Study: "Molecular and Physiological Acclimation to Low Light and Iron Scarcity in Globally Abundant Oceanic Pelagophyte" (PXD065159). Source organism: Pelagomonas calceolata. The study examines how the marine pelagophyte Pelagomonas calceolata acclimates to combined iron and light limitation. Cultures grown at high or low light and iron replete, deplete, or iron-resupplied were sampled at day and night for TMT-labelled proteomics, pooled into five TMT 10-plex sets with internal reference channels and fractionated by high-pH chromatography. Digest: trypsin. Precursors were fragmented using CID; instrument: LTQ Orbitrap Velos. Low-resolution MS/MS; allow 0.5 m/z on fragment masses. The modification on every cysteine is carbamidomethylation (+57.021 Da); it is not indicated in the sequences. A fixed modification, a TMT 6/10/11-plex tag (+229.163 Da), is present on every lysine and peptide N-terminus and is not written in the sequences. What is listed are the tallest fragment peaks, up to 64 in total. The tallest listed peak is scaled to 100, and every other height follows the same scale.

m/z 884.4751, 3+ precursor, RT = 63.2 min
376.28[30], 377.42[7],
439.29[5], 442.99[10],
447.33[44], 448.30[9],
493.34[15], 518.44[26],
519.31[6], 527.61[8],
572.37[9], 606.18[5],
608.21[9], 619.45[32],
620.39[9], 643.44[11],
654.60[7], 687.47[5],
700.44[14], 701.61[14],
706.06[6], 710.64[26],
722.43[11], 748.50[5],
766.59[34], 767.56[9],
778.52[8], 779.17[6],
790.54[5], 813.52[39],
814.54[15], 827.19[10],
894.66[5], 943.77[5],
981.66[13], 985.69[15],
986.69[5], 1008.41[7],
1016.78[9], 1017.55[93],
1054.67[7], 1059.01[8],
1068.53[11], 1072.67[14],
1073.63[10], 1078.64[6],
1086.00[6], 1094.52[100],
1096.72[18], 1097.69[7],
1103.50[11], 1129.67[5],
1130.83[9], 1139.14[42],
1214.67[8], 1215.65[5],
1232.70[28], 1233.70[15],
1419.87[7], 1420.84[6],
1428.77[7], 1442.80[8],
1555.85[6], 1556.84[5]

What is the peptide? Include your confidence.
  AAEAAGLATSCPLLDSQFTAAK - very high, 99%

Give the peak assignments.
| m/z | ion |
|---|---|
| 376.28 | y1 +K |
| 447.33 | y2 +A |
| 518.44 | y3 +A |
| 619.45 | y4 +T |
| 766.59 | y5 +F |
| 894.66 | y6 +Q |
| 981.66 | y7 +S |
| 1096.72 | y8 +D |
| 1419.87 | y11 +PLL |
| 710.64 | y11 2+ |
| 790.54 | y12 2+ +C |
| 572.37 | b4 |
| 643.44 | b5 +A |
| 700.44 | b6 +G |
| 813.52 | b7 +L |
| 442.99 | b8 2+ +A |
| 985.69 | b9 +T |
| 493.34 | b9 2+ |
| 1072.67 | b10 +S |
| 1232.70 | b11 +C |
| 1442.80 | b13 +PL |
| 1555.85 | b14 +L |
| 778.52 | b14 2+ |
| 943.77 | b17 2+ +DSQ |
| 1103.50 | b20 2+ +FTA |
| 748.50 | y5-H2O |
| 1078.64 | y8-H2O |
| 701.61 | y11-H2O 2+ |
| 1054.67 | b10-H2O |
| 1214.67 | b11-H2O |
| 827.19 | b15-H2O 2+ |
| 1094.52 | b20-H2O 2+ |
| 1129.67 | b21-H2O 2+ |
| 377.42 | y1 M+1 |
| 448.30 | y2 M+1 |
| 519.31 | y3 M+1 |
| 620.39 | y4 M+1 |
| 767.56 | y5 M+1 |
| 814.54 | b7 M+1 |
| 986.69 | b9 M+1 |
| 1073.63 | b10 M+1 |
| 1097.69 | y8 M+1 |
| 1215.65 | b11-H2O M+1 |
| 1233.70 | b11 M+1 |
| 1420.84 | y11 M+1 |
| 1556.84 | b14 M+1 |

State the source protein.
Cell division protein FtsZ (PECAL_6P05840, A0A8J2T1V5), residues 291 to 312 (other genes whose proteins hold it: 1).

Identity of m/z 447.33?
For m/z 447.33, the assignment is y2: the last 2 residues (AK), charge 1+.

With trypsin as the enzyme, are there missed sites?
No missed sites.